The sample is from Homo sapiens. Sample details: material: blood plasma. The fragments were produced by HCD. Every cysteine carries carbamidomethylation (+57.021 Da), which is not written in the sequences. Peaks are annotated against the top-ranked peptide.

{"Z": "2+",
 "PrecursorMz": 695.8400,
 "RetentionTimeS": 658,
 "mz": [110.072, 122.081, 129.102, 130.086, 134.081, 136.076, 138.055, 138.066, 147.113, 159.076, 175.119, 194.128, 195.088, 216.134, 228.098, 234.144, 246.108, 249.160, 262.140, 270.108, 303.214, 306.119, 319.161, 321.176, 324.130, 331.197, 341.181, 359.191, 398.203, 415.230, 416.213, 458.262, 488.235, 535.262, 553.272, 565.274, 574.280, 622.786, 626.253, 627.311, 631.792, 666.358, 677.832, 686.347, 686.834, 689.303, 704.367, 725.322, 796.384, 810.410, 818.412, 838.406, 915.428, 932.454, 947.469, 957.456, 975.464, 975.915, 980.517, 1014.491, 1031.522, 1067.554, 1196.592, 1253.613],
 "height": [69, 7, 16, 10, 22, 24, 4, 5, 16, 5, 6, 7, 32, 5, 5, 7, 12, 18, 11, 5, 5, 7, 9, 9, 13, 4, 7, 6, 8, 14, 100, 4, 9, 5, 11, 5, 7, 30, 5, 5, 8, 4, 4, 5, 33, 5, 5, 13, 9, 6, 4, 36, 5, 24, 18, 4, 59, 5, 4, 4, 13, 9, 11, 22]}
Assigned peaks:
y1: 147.11
y2: 262.14
y3: 319.16
y4: 416.21
y5: 553.27
y6: 666.36
y9: 980.52
y10: 1067.55
y11: 1196.59
y12: 1253.61
y12^2: 627.31
b2: 195.09
b3: 324.13
b6: 626.25
b7: 725.32
b8: 838.41
b9: 975.46
b9^2: 488.24
b11^2: 565.27
b12^2: 622.79
y1-H2O: 129.10
y1-NH3: 130.09
y4-H2O: 398.20
b3-H2O: 306.12
b9-H2O: 957.46
a8: 810.41
a9: 947.47
parent-H2O^2: 686.83
PGN[Deamidated] internal: 270.11
imm H: 110.07
Plausible peptides:
* HGESSQVLHPGN[Deamidated]K, 99%
Modified residues: deamidation on N12; Molecular formula: C58H91N19O21; Calculated mass: 1389.6637 Da; Matched intensity: 67%; Source protein: Alpha-1B-glycoprotein (A1BG, P04217); Protein positions: 215-227; Taxon: Homo sapiens; Observed mass: 1389.665 Da